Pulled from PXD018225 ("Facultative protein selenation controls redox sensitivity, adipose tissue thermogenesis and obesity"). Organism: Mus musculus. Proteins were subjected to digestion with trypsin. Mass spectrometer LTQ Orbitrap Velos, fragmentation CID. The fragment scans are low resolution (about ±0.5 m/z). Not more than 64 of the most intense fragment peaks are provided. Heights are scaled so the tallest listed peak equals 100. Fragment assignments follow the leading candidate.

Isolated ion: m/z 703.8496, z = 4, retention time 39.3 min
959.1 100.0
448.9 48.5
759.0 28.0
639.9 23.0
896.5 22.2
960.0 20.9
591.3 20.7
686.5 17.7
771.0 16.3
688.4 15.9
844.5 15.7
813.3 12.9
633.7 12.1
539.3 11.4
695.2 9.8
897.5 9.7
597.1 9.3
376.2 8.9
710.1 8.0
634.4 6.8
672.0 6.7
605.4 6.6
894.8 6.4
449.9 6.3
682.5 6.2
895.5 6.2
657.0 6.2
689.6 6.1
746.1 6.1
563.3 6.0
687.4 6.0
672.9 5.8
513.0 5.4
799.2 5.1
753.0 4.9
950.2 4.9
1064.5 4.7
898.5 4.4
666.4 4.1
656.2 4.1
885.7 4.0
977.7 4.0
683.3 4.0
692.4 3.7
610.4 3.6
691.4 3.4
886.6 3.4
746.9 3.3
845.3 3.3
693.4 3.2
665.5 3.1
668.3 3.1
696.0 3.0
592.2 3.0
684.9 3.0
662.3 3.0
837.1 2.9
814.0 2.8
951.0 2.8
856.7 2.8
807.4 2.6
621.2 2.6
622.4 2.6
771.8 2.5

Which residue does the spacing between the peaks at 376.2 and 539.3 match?
The difference is 163.1, which corresponds to tyrosine (Y), residue mass 163.1.

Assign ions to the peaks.
376.2 y1 +K(+229.16), 539.3 y2 +Y, 686.5 y3 +M(+15.99), 896.5 y5 +PL, 448.9 y5++, 771.0 b11++, 844.5 b12++ +F, 597.1 b13+++ +T, 959.1 b14++ +Q, 639.9 b14+++, 759.0 b17+++ +PLM(+15.99), 813.3 b18+++ +Y, 687.4 y3 iso1, 897.5 y5 iso1

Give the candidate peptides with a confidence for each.
(+229.16)-RNGHNEMDEPMFTQPLM(+15.99)YK(+229.16) (high, 99%)

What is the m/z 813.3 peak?
Ion b18+++ is the peak at m/z 813.3: the first 18 residues (RNGHNEMDEPMFTQPLMY), charge 3+.

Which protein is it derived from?
2-oxoglutarate dehydrogenase complex component E1 (Ogdh, Q60597), residues 510 to 528.

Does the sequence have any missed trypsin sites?
1, located after R1.

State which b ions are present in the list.
b11, b12, b13, b14, b17 and b18.